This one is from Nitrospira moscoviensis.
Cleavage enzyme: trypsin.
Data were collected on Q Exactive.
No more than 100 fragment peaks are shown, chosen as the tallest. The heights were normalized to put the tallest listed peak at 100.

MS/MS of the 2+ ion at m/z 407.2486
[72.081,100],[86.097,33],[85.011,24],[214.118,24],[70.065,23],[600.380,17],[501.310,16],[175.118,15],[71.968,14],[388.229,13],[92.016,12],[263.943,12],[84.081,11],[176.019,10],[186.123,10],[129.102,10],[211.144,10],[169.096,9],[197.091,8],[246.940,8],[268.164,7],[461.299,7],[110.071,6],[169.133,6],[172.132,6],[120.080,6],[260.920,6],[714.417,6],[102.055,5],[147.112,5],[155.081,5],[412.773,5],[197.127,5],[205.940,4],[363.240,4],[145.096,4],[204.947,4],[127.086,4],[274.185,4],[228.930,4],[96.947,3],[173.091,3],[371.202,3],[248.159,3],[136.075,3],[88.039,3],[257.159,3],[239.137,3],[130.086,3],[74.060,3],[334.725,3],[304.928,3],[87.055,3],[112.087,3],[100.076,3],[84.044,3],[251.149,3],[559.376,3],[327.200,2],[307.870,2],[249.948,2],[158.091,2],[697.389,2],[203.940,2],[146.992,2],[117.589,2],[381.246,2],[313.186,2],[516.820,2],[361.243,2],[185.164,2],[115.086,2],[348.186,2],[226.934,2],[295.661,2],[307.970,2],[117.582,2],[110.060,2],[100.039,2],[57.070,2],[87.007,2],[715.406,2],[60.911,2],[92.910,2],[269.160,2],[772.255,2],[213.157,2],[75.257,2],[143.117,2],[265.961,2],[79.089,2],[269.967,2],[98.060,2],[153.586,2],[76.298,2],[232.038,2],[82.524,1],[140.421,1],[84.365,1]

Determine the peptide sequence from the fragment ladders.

In neutral form, the 2+ precursor at m/z 407.2486 has a mass of 812.483 Da.

y series, read from the C-terminus, beginning at water plus a proton (19.018):
y1 175.118: +156.100 = R
y2 274.185: +99.067 = V
y3 388.229: +114.044 = N
y4 501.310: +113.081 = L/I
y5 600.380: +99.070 = V
y6 714.417: +114.037 = N
From: last y ion; to: whole peptide (MH+); difference: 99.07 = V

Beginning at a proton (1.007), read the b ions from the N-terminus:
b2 214.118: +213.111 = a gap that could be G + R, or N + V
b3 313.186: +99.068 = V

The matched peptide is VNVLNVR, calculated mass 812.487 Da. The ladders do not distinguish L from I.

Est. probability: 99%
Ion assignments: 72.081 = immonium V; 86.097 = immonium L/I; 214.118 = b2; 600.380 = y5; 501.310 = y4; 175.118 = y1; 388.229 = y3; 186.123 = a2; 197.091 = b2-NH3; 714.417 = y6; 274.185 = y2; 371.202 = y3-NH3; 257.159 = y2-NH3; 87.055 = immonium N; 112.087 = immonium R-NH3; 327.200 = NVL internal; 158.091 = y1-NH3; 697.389 = y6-NH3; 313.186 = b3; 185.164 = VL-CO internal; 213.157 = VL internal